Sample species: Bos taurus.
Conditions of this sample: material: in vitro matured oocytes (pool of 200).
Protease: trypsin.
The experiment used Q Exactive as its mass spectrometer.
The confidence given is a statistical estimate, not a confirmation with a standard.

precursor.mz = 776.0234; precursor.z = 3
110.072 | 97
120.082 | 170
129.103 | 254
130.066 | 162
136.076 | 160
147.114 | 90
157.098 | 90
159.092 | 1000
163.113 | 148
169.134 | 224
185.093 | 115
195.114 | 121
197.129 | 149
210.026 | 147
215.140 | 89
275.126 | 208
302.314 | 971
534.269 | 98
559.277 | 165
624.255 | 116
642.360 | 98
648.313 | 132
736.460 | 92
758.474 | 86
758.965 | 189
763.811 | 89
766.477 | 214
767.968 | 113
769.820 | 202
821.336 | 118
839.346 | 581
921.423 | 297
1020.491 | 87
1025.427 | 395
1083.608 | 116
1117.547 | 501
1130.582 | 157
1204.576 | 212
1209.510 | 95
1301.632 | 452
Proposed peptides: {"HHEGYTNWPSPVSWNWNSK": 0.99}
PTMs: none | Monoisotopic mass: 2325.0352 Da | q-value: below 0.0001 | Taxon: Bos taurus | Observed mass: 2325.048 Da | Order not fixed by the main ion series: E3-Y5, T6-N7, S13-W14, W16-S18
Fragment matches: 110.072 -> Imm-H, 129.103 -> y1-H2O, 136.076 -> Imm-Y, 147.114 -> y1, 157.098 -> PS-CO internal, 159.092 -> Imm-W, 169.134 -> PV-CO internal, 185.093 -> PS internal, 197.129 -> PV internal, 275.126 -> b2, 534.269 -> y4, 559.277 -> y9²⁺, 624.255 -> b5, 648.313 -> y5, 821.336 -> b7-H2O, 839.346 -> b7, 921.423 -> y7, 1020.491 -> y8, 1025.427 -> b8, 1117.547 -> y9, 1204.576 -> y10, 1209.510 -> b10, 1301.632 -> y11